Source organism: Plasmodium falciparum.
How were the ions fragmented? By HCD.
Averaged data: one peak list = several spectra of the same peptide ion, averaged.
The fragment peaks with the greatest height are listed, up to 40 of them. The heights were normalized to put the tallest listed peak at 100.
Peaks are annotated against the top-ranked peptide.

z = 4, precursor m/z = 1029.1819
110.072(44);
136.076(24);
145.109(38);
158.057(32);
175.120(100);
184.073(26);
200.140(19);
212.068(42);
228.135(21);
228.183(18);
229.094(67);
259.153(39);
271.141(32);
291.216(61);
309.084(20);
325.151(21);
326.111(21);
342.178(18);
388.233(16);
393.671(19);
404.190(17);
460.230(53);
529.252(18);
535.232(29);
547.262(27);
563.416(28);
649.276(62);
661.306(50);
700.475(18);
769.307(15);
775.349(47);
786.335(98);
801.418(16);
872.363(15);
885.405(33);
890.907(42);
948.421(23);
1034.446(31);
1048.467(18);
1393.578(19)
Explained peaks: 175.120 (y1), 404.190 (y3), 535.232 (y4), 649.276 (y5), 786.335 (y6), 393.671 (y6^2), 885.405 (y7), 1048.467 (y8), 1393.578 (y11), 890.907 (y13^2), 948.421 (y14^2), 1034.446 (y16^2), 259.153 (b1), 460.230 (b3), 547.262 (b4), 661.306 (b5), 775.349 (b6), 769.307 (y6-NH3), 529.252 (b4-H2O), 872.363 (b7-NH3), 200.140 (int(NI-CO)), 228.135 (int(NI)), 229.094 (int(NN)), 342.178 (int(NNI)), 388.233 (int(DK[+144.1021])), 110.072 (imm(H)), 136.076 (imm(Y)), 145.109 (cleaved tag)
Potential peptides: {"[+144.1021]-NSNSNNNNNNNINNMNDGDDK[+144.1021]DC[+57.0215]ANYVHNMNDR": 0.99}
Mods: an iTRAQ 4-plex tag on the N-terminus, an iTRAQ 4-plex tag on K21 and carbamidomethylation on C23; Calculated monoisotopic mass: 4112.6984 Da; Bonds covered: 16 of 32; Order not fixed by the main ion series: S2-N3, N7-D17, G18-D19, K21-D22, C23-N25, N31-D32